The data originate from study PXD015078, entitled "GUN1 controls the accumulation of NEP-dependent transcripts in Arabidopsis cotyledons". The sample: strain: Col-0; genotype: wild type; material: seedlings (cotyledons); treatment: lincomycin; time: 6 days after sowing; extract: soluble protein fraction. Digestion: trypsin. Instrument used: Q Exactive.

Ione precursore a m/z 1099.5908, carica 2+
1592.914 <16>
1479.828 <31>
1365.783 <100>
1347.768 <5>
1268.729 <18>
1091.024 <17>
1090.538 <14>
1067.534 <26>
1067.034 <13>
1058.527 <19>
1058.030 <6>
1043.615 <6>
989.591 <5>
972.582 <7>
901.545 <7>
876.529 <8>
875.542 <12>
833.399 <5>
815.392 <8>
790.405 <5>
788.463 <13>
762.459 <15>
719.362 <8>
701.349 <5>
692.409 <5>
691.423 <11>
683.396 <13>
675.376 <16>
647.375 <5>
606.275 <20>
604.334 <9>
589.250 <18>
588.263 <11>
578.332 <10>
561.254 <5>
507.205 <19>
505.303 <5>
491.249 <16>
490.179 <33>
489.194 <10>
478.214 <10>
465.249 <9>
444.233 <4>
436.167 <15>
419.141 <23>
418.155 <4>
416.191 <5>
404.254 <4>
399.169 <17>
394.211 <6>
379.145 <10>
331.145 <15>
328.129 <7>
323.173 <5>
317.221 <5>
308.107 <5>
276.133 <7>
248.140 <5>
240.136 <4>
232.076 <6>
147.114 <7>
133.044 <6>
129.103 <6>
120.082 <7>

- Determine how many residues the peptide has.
  Residue count: 21.

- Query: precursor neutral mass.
  The m/z less the proton mass (1.00728), all multiplied by 2, is 2197.167 Da.

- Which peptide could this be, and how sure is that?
  QFC(cam)AVINPPQAAILAIGSAEK (almost certain, 99%)

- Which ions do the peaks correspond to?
  y1+	147.114
y5+	491.249
y6+	604.334
y7+	675.376
y8+	788.463
y9+	901.545
y10+	972.582
y11+	1043.615
y13+	1268.729
y14+	1365.783
y14++	683.396
y15+	1479.828
y16+	1592.914
b2+	276.133
b3+	436.167
b4+	507.205
b5+	606.275
b6+	719.362
b7+	833.399
y1-H2O+	129.103
y14-H2O+	1347.768
b3-H2O+	418.155
b3-NH3+	419.141
b4-H2O+	489.194
b4-NH3+	490.179
b5-H2O+	588.263
b5-NH3+	589.250
b6-H2O+	701.349
b7-H2O+	815.392
a2+	248.140
int(C(cam)A)	232.076
int(FC(cam))	308.107
int(PPQ)	323.173
int(C(cam)AV)	331.145
int(FC(cam)A)	379.145
int(PPQA)	394.211
int(C(cam)AVI)	444.233
int(PPQAA)	465.249
int(FC(cam)AV)	478.214
int(PPQAAI)	578.332
imm F	120.082
imm C(cam)	133.044

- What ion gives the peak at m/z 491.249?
  m/z 491.249 is due to y5+, that is, the last 5 residues (GSAEK), charge 1+.

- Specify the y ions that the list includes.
  y1, y5, y6, y7, y8, y9, y10, y11, y13, y14, y15 and y16.